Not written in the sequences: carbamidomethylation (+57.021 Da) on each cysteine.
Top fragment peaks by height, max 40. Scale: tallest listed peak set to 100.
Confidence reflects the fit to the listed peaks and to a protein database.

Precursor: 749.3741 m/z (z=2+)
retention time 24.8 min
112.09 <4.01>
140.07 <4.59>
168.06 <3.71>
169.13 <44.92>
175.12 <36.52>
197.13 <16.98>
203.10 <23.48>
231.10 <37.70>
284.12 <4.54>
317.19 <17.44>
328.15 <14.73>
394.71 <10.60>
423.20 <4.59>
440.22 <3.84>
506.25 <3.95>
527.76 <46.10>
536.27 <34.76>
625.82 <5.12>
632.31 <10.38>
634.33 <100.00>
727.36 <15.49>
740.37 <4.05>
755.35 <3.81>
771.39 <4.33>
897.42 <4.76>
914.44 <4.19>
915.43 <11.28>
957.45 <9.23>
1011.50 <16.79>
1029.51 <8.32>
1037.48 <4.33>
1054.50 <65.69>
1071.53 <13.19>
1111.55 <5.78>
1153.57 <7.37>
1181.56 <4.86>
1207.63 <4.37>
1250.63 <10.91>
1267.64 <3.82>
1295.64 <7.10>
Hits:
1. TEPVPGERWEAAR, probability 99%
Molecular formula: C65H100N20O21 | Monoisotopic mass: 1496.7372 Da | Cleavages seen: 7 of 12 | Precursor neutral mass: 1496.734 Da
Fragment assignments: 112.09 is Imm-R-NH3; 169.13 is int. PV-CO; 175.12 is y1; 197.13 is int. PV; 203.10 is a2; 231.10 is b2; 284.12 is int. PGE; 317.19 is y3; 328.15 is b3; 394.71 is y6²⁺; 440.22 is int. PGER; 527.76 is y9-NH3²⁺; 536.27 is y9²⁺; 625.82 is y11-NH3²⁺; 632.31 is y5; 634.33 is y11²⁺; 740.37 is p-H2O²⁺; 755.35 is int. PGERWE; 771.39 is y6-NH3; 957.45 is y8-NH3; 1054.50 is y9-NH3; 1071.53 is y9; 1153.57 is y10-NH3; 1181.56 is b10; 1250.63 is y11-NH3; 1267.64 is y11

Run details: The sample: run type: standard. These are HCD spectra. These are synthetic peptides, not a digest.